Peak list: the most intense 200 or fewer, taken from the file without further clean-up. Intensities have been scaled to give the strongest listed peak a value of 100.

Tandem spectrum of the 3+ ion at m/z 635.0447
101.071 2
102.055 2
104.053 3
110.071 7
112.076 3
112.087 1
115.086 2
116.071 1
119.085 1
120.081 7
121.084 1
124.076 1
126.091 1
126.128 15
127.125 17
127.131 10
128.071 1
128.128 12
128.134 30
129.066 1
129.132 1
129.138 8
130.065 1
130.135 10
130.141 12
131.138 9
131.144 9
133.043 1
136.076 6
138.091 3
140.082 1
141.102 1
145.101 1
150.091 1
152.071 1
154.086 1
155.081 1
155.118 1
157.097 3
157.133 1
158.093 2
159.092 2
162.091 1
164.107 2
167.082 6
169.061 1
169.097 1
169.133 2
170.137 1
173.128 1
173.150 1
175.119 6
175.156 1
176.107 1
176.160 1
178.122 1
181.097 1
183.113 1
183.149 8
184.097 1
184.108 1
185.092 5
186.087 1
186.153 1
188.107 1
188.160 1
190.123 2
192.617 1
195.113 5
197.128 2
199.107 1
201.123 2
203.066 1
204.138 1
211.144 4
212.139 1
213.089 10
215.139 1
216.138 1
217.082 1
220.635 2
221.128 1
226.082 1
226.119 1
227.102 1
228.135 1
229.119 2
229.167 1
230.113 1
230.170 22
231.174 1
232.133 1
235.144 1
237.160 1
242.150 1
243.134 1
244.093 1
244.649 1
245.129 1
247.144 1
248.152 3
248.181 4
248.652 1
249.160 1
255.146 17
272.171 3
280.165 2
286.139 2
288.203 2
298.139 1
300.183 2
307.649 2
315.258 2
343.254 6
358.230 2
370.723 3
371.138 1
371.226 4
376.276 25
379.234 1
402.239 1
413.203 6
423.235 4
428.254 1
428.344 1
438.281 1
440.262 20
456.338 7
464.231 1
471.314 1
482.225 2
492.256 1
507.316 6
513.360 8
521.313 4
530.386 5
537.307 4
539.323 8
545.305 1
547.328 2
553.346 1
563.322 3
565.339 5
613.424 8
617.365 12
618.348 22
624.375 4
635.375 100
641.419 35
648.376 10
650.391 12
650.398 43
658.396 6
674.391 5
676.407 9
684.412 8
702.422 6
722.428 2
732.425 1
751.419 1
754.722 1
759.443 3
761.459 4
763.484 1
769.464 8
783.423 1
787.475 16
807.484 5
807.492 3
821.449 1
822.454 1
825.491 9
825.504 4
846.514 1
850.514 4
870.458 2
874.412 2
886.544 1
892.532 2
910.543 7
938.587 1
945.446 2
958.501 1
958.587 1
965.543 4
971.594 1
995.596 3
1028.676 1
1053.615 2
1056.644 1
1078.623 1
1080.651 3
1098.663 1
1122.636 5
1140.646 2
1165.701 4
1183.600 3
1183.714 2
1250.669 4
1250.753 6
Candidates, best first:
  [+229.1629]-LLGQPSLDSLPIPAPR	confident
Modified residues: a TMT 6/10/11-plex tag on the N-terminus
Molecular formula: C84[13C]4H148N21[15N]O24
Calculated mass: 1902.1141 Da
Error: -1.0 ppm
Matched intensity: 41%
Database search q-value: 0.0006
Species: Homo sapiens
Residues whose order the peaks leave open: P5-S6, P13-A14
Marked peaks:
  101.071 imm Q
  112.087 imm R-NH3
  126.128 reporter
  127.125 reporter
  127.131 reporter
  128.128 reporter
  128.134 reporter
  129.132 reporter
  129.138 reporter
  130.135 reporter
  130.141 reporter
  131.138 reporter
  131.144 reporter
  158.093 y1-NH3
  175.119 y1
  220.635 y4^2
  230.170 cleaved tag
  231.174 cleaved tag M+1
  255.146 y2-NH3
  272.171 y2
  315.258 a1
  343.254 b1
  379.234 internal PIPA
  413.203 internal PSLD
  423.235 y4-NH3
  428.344 a2
  440.262 y4
  456.338 b2
  513.360 b3
  553.346 y5
  613.424 a4
  641.419 b4
  650.398 y6
  763.484 y7
  807.492 b6-H2O
  825.504 b6
  850.514 y8
  938.587 b7
  965.543 y9
  1053.615 b8
  1078.623 y10
  1122.636 b9-H2O
  1140.646 b9

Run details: The specimen is from Homo sapiens. Sample details: material: esophageal biopsy; multiplexed: Barrett's esophagus, paired adjacent normal and non-Barrett's control biopsies. For digestion, trypsin was used. The instrument was Q Exactive HF-X. Note that fragments of known charge are reported as if singly charged.